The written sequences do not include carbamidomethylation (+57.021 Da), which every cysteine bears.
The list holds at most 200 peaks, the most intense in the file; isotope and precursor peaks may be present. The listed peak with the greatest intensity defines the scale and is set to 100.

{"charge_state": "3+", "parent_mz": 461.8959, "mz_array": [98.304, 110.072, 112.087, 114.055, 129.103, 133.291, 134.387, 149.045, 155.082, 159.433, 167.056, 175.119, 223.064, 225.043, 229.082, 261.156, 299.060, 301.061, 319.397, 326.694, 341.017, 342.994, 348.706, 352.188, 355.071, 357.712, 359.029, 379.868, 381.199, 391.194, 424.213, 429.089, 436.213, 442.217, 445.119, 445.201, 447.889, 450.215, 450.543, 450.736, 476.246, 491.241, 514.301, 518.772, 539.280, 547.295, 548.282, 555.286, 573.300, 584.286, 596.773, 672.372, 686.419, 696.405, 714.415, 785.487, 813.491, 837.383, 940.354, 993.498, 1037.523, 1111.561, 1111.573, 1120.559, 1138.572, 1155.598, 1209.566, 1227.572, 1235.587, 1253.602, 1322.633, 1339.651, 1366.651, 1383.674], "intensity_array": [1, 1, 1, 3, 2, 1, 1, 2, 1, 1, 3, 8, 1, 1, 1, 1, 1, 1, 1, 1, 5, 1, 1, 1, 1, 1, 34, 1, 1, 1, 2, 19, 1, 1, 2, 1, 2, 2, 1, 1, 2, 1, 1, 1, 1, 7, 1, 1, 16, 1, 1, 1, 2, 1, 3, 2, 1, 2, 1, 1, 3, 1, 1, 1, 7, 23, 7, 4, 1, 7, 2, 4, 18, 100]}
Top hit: [+42.0106]-ADTHRVDRTDR
Confidence: 0.99
Calculated monoisotopic mass: 1382.6651 Da
Error: +0.6 ppm
Matched intensity: 55%
Cleavages seen: 7 of 10
Protein's organism: Arabidopsis thaliana
Identified fragments: 110.072 is H immonium, 112.087 is R-NH3 immonium, 114.055 is b1, 175.119 is y1, 229.082 is b2, 352.188 is y8+++, 381.199 is y6++, 391.194 is y3, 424.213 is y10+++, 450.736 is y7-NH3++, 518.772 is y8-H2O++, 547.295 is y4, 596.773 is b10-NH3++, 837.383 is b7, 993.498 is b8, 1037.523 is y8-NH3, 1138.572 is y9-NH3, 1155.598 is y9, 1209.566 is b10, 1253.602 is y10-NH3, 1383.674 is precursor

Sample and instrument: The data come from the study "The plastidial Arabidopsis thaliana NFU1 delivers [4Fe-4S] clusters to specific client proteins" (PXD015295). Origin (species): Arabidopsis thaliana. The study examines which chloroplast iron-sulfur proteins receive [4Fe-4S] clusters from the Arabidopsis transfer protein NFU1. Experimental condition: material: seedlings; time: 14 days; extract: anti-GFP co-immunoprecipitate. Digestion was done with trypsin. Instrument for these spectra: Q Exactive. Processing: isotope clusters collapsed and converted to charge 1; other peaks left as measured.